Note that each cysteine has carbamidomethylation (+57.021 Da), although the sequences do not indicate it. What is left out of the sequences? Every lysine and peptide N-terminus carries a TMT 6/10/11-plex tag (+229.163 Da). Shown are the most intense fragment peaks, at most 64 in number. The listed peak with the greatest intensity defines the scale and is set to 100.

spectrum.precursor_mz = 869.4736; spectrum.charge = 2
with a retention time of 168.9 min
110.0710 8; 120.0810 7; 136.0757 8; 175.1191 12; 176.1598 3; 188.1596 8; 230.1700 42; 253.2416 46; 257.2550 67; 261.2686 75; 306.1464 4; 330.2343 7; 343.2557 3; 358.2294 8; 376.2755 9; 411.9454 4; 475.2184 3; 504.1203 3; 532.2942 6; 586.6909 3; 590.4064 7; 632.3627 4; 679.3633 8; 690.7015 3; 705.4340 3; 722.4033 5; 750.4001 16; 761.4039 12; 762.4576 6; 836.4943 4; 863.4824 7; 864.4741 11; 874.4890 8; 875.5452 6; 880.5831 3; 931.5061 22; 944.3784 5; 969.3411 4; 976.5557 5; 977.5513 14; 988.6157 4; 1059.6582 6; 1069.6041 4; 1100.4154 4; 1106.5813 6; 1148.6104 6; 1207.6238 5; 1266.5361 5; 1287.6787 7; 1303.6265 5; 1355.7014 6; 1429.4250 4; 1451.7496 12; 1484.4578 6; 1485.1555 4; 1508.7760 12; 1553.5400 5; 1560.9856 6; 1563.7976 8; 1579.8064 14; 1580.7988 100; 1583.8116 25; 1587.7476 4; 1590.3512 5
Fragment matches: y1 +R (175.1191), y7 (864.4741), y8 +I (977.5513), y9 +E (1106.5813), y10 +T (1207.6238), y12 +PF (1451.7496), b4 (632.3627), b5 +E (761.4039), b6 +I (874.4890), b7 +G (931.5061), b10 +INE (1287.6787), b12 +YL (1563.7976), imm(F) (120.0810), imm(Y) (136.0757), tag ion (230.1700)
Interpretation: GPFTEIGINEYLR
Match confidence: near certain
Mods: only the fixed ones | Monoisotopic mass: 1736.9300 Da | Error: +1.5 ppm | Matched intensity: 24% | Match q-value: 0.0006 | Protein: protein disulfide-isomerase (MGAL_10B043772, A0A8B6FXU3) | Position in protein: 344-356 | Protein's organism: Mytilus galloprovincialis | Neutral mass: 1736.933 Da | Residues whose order the peaks leave open: P2-F3, I8-E10, Y11-L12

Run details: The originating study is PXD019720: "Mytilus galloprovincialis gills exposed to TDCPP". The analysed material came from Mytilus galloprovincialis. Proteolytic enzyme: trypsin. The instrument was LTQ Orbitrap Elite.